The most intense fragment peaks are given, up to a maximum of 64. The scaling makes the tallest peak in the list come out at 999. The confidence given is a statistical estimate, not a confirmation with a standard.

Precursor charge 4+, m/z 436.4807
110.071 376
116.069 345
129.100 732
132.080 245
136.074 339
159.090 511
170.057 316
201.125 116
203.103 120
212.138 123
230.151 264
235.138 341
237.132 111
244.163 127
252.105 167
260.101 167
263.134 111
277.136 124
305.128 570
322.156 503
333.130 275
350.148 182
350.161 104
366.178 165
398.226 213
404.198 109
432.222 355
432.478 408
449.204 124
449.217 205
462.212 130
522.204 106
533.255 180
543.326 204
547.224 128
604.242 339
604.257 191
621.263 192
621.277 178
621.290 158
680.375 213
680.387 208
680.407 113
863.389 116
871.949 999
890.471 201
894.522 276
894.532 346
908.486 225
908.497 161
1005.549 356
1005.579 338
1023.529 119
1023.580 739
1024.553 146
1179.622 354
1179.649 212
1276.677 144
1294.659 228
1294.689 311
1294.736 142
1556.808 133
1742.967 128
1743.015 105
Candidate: WYVDGVEVHNAKTKP - high
Chemical formula: C80H119N21O23 | Monoisotopic mass: 1741.8788 Da | Precursor mass error: +8.5 ppm | Share of listed intensity explained: 42% | Cleavages seen: 10 of 14 | Measured neutral mass: 1741.894 Da | Order taken from the database: H9-T13
Marked peaks:
ion	m/z
precursor 2+	871.949
y9	1023.580
W immonium	159.090
a2	322.156
H immonium	110.071
y9-H2O	1005.549
y12 3+	432.222
y1	116.069
Y immonium	136.074
y12	1294.689
y8	894.522
y7 2+	398.226
y11	1179.649
b3	449.217
b5	621.263
b2	350.148
internal EVH	366.178
y12-H2O	1276.677
y14	1556.808
y2	244.163

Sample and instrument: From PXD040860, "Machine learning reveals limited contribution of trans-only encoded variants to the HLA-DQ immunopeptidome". The material is from Homo sapiens. Sample conditions: run type: fraction series; strain: IHW09075; material: HLA-homozygous B lymphoblastoid cells; medium: RPMI with 15% fetal bovine serum and sodium pyruvate; extract: HLA-DQ-bound peptides (SPVL3 antibody affinity eluate); fraction: RP-HPLC fraction 19. Measurement was carried out with no protease digestion. MS instrument: TripleTOF 5600.